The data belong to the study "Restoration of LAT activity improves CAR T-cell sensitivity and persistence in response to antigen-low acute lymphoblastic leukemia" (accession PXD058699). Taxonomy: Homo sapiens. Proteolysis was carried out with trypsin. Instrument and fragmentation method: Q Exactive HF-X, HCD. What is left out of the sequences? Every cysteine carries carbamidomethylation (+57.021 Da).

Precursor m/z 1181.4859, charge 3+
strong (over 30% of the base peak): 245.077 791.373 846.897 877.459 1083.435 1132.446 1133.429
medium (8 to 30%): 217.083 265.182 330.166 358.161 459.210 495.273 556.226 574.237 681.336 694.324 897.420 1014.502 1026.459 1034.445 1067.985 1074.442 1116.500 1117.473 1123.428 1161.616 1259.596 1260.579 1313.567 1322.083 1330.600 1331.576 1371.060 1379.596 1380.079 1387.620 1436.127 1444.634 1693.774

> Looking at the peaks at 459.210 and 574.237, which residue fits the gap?
Peak-to-peak difference 115.027; matches aspartate (D), residue mass 115.027.

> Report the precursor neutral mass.
That works out to 3541.436 Da: (m/z − 1.00728) × 3.

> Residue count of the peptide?
30 residues in total.

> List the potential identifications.
DELTDLDQS[+79.9663]NVT[+79.9663]EETPEGEEHHPVADTENK[+4.0251]
Match probability: 90%
Could also be: DELTDLDQS[+79.9663]NVTEET[+79.9663]PEGEEHHPVADTENK[+4.0251] (confidence 5%)

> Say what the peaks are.
217.083 → a2
245.077 → b2
265.182 → y2
330.166 → a3
358.161 → b3
459.210 → b4
495.273 → y4
556.226 → b5-H2O
574.237 → b5
681.336 → y6
846.897 → y15 2+
877.459 → y8
897.420 → y16 2+
1026.459 → y18 2+
1067.985 → y19-H3PO4 2+
1371.060 → y23 2+
1436.127 → y25-H3PO4 2+

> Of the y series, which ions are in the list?
y2, y4, y6, y8, y15, y16, y18 and y23.